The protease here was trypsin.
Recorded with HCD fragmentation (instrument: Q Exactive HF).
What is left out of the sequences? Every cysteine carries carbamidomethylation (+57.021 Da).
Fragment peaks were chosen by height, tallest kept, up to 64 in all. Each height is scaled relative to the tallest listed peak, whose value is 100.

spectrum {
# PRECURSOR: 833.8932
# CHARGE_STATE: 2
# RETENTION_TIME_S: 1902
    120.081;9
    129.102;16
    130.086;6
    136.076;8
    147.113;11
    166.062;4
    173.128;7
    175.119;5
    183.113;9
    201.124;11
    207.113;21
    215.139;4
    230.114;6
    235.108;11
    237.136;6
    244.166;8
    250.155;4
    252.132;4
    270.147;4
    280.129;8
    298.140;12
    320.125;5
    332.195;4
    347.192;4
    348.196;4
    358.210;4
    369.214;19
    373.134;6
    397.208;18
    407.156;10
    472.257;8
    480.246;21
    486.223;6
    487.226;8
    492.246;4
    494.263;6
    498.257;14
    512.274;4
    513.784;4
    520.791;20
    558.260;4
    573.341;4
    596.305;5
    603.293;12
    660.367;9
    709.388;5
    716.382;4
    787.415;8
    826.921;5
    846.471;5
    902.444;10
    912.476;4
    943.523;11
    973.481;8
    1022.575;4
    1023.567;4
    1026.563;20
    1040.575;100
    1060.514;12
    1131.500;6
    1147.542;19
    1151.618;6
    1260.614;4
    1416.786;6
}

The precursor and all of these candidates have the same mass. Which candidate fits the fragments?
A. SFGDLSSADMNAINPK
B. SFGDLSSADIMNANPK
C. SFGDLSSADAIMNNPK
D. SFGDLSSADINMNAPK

Option C, SFGDLSSADAIMNNPK. Totals of matched b and y ions: 11 for A, 11 for B, 14 for C and 10 for D.

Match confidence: very strong, 99%
Identified fragments: imm. F = 120.08 | y1-H2O = 129.10 | y1-NH3 = 130.09 | y1 = 147.11 | a2 = 207.11 | b2 = 235.11 | y2 = 244.17 | internal FGD = 320.13 | y3 = 358.21 | b4 = 407.16 | y4 = 472.26 | y5 = 603.29 | y6 = 716.38 | y7 = 787.42 | y8 = 902.44 | y9 = 973.48 | y10 = 1060.51 | y11 = 1147.54 | y12 = 1260.61